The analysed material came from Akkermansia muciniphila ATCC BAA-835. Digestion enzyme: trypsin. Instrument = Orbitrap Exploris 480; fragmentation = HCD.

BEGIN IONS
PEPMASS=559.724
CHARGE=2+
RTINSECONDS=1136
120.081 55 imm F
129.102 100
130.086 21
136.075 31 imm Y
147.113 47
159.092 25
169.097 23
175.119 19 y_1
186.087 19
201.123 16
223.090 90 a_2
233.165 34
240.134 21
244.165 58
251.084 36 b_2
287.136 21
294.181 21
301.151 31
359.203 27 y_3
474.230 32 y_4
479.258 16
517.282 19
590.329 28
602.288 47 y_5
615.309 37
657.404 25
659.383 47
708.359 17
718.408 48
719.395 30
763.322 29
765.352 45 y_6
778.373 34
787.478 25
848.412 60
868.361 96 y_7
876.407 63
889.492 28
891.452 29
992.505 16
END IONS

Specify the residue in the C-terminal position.
Arginine (R).

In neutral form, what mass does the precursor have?
1117.433 Da. Working: subtract the proton mass 1.00728 from the m/z, then multiply by 2.

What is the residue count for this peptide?
9 amino acid residues.

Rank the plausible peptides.
1. CFCYQDSPR (0.99)
Probable second peptide in the scan: TERLDYLKDQLRK [z=3] - y_1 at 147.113, b_5 at 615.309, y_5 at 659.383, b_6 at 778.373, y_6 at 787.478, b_7 at 891.452